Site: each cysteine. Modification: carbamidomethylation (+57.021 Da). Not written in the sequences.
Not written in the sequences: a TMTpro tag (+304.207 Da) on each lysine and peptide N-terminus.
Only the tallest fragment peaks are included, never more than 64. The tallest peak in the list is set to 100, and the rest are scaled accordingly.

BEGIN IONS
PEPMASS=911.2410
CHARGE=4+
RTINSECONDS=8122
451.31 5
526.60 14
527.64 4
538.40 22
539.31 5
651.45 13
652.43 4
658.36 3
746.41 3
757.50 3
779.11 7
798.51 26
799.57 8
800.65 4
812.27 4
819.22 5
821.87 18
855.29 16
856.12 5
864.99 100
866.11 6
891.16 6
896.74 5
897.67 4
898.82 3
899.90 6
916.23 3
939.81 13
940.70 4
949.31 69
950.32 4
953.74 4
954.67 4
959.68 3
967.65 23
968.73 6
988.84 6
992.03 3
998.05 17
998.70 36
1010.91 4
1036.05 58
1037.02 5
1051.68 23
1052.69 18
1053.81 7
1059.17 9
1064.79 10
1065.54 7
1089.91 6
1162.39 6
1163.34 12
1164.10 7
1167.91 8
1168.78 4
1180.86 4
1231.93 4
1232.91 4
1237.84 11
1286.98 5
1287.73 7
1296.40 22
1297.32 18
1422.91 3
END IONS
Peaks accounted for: 949.31 = b27+++ | 798.51 = y4 | 1051.68 = y7 | 538.40 = y2 | 1296.40 = b24++ | 821.87 = b23+++ | 998.05 = b28+++ | 855.29 = y13++ or b16++ | 526.60 = y7++ | 651.45 = y3 | 1064.79 = b30+++ or y29-H2O+++ | 799.57 = y4 isotope | 1167.91 = b22++ | 451.31 = y1 | 539.31 = y2 isotope | 954.67 = y6 | 1180.86 = y8 | 1231.93 = b23++ | 652.43 = y3 isotope | 757.50 = b6 | 1422.91 = b27++
Top candidate: AGGPLGLSIVGGSDHSSHPFGVQEPGVFISK, near certain, 99%
PTMs: only the fixed ones
Intensity explained: 40%
Bond coverage: 9 of 30
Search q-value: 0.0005
Precursor neutral mass: 3640.935 Da
Residues the ladder does not order: A1-G6, L7-V22, G26-V27

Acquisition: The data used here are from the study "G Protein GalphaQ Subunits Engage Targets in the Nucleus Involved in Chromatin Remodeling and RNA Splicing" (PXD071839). The origin of the sample is Homo sapiens. Sample details: strain: HEK293A; material: cells; extract: streptavidin pulldown of biotinylated proteins; multiplexed conditions: Galphaq(Q209L)-TurboID, Galphaq(wild type)-TurboID, TurboID-CaaX control. Enzymatic digestion was performed using trypsin. These are CID spectra acquired on Orbitrap Fusion. Fragment tolerance: 0.5 m/z.